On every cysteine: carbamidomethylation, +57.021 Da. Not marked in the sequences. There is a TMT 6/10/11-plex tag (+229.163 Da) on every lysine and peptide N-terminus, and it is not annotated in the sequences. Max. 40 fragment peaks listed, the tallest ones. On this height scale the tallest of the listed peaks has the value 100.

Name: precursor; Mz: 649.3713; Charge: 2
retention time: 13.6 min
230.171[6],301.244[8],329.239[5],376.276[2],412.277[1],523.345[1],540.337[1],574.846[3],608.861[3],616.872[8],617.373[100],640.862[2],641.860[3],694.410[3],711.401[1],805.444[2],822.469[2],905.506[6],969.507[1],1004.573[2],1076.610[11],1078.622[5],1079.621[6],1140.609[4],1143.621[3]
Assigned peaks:
- intact tag, 230.171
- a_1, 301.244
- b_1, 329.239
- y_1, 376.276
- b_2-CH4SO, 412.277
- y_2, 523.345
- b_3-CH4SO, 540.337
- prec-CH4SO(2+), 617.373
- prec-NH3(2+), 640.862
- y_4, 694.410
- b_5-CH4SO, 711.401
- y_5-NH3, 805.444
- y_5, 822.469
- y_6-CH4SO, 905.506
- y_6, 969.507
Peptide: VM(+15.99)QGNFK 0.90
Molecular formula: C52[13C]8H98N12[15N]2O15S
Theoretical neutral mass: 1296.7266 Da
Precursor error: +1.1 ppm
Share of listed intensity explained: 75%
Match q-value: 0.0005
Protein's organism: Chlamydomonas reinhardtii
Neutral mass: 1296.728 Da
Order not shown by the fragments: G4-N5

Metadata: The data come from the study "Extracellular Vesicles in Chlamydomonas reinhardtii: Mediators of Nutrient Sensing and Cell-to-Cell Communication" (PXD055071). The specimen is from Chlamydomonas reinhardtii. The peptides come from proteins digested with trypsin. Mass spectrometer Orbitrap Fusion, fragmentation HCD.